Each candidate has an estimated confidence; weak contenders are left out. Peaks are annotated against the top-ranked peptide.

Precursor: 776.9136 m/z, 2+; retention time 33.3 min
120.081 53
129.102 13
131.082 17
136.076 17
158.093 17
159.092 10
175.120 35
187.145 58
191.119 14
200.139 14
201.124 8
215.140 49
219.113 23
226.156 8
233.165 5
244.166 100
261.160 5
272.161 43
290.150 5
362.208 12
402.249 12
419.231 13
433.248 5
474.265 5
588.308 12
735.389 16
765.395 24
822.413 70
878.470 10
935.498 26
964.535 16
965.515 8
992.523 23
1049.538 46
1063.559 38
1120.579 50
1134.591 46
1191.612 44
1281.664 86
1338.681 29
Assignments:
120.081,imm. F
158.093,y1-NH3
175.120,y1
187.145,a2
191.119,internal FA-CO
201.124,internal LS
215.140,b2
219.113,internal FA
233.165,internal LF-CO
261.160,internal LF
290.150,internal FAA
362.208,b3
433.248,b4
474.265,y3
588.308,y4
735.389,y5
822.413,y6
935.498,y7
965.515,b9
1049.538,y8
1120.579,y9
1191.612,y10
1338.681,y11
Call: TLFAANLSFNIE[Carbamidomethyl]R
Confidence in the match: favoured

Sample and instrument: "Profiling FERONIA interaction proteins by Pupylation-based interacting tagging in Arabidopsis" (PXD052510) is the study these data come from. Taxon: Arabidopsis thaliana. Anti-FLAG immunoprecipitation of pupylated proteins, SDS-PAGE, in-gel trypsin digestion, C18 tip cleanup; Easy-nLC 1200 C18 42-min gradient, Orbitrap Fusion Lumos DDA, label-free quantification in Proteome Discoverer 2.2. The sample: strain: Col-0; extract: anti-FLAG immunoprecipitation of pupylated proteins. Protease for the digest: trypsin. Fragmentation: HCD; instrument: Orbitrap Fusion Lumos.